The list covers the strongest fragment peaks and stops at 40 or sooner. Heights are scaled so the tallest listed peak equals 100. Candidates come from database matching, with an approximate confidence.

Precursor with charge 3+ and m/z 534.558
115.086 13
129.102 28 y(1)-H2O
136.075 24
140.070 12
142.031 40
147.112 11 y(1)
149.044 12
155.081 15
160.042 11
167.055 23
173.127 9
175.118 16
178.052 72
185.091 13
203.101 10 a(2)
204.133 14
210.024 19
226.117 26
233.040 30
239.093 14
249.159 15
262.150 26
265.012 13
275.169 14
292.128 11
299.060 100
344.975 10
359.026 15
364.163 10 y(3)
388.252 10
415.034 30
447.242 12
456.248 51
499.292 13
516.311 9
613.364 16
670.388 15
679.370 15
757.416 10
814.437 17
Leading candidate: ETPQLEAC(+57.02)DGHGC(+57.02)K
Conf.: 60%
Neutral mass: 1600.652 Da

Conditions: Sample details: organism: Rattus norvegicus. Protease used: trypsin. Acquisition details: instrument Q Exactive, fragmentation HCD.